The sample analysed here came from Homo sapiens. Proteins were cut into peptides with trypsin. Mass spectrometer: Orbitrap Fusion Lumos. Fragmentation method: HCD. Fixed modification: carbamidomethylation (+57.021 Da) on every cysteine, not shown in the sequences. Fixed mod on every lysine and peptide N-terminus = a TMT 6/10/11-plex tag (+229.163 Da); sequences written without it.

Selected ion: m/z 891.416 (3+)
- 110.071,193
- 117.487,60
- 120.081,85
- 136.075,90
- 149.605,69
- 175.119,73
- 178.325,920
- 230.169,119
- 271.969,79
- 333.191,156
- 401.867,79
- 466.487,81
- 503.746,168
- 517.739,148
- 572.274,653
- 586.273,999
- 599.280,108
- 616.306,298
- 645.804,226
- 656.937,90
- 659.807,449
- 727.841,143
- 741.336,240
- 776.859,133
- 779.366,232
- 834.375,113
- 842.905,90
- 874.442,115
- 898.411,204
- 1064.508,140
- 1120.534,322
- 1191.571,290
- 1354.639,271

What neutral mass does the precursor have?
Subtract 1.00728 from the m/z and multiply the result by 3: 2671.226 Da.

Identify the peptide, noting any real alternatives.
TREEECHFYAGGQVYPGEASR
Confidence: high, 99%
Next best: none found

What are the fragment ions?
imm(H): 110.07
imm(F): 120.08
imm(Y): 136.08
y1: 175.12
intact tag: 230.17
y3: 333.19
y9^2+: 503.75
b6^2+: 517.74
b7^2+: 586.27
y6-17: 599.28
y6: 616.31
b8^2+: 659.81
b9^2+: 741.34
b10^2+: 776.86
y7: 779.37
b5: 874.44
y11: 1120.53
y12: 1191.57
y13: 1354.64

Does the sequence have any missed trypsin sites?
Missed cleavages: 1; C-terminal to R2.

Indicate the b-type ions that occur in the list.
b5, b6, b7, b8, b9 and b10.

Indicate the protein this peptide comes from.
Peroxiredoxin-4 (PRDX4, Q13162), residues 46 to 66.